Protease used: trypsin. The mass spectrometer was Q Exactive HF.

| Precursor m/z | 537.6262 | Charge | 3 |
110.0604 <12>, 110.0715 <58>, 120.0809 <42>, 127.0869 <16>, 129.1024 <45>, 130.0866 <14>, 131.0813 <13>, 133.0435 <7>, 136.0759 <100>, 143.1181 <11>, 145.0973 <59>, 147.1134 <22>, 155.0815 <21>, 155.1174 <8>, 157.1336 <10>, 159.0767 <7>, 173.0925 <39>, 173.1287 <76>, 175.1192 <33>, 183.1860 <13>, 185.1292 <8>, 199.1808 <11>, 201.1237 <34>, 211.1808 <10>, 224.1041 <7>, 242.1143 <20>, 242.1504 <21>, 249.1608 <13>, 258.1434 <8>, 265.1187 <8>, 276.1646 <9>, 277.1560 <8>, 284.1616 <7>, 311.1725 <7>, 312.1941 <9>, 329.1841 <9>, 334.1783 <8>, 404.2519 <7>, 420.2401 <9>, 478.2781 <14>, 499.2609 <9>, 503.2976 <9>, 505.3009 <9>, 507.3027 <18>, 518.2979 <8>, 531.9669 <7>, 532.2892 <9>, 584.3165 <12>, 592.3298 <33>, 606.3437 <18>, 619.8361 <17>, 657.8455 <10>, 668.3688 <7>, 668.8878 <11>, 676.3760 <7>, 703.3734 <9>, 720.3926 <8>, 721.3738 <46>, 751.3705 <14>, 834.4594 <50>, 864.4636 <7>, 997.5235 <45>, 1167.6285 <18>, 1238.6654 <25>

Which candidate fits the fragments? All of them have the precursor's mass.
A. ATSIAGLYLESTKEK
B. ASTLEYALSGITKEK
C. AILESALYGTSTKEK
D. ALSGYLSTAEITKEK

Option A: ATSIAGLYLESTKEK.

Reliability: firm, 99%
Fragment ions:
129.1024,y1-H2O+
130.0866,y1-NH3+
136.0759,imm. Y
145.0973,a2+
147.1134,y1+
155.0815,b2-H2O+
157.1336,int IA-CO
173.0925,b2+
173.1287,int SI-CO
185.1292,int IA
201.1237,int SI
242.1143,b3-H2O+
242.1504,int IAG
249.1608,int LY-CO
258.1434,y2-H2O+
277.1560,int LY
329.1841,int SIAG
334.1783,int GLY
404.2519,y3+
499.2609,y8++
505.3009,y4+
584.3165,y10++
592.3298,y5+
619.8361,y11++
668.3688,b13++
676.3760,y12++
721.3738,y6+
834.4594,y7+
997.5235,y8+
1167.6285,y10+
1238.6654,y11+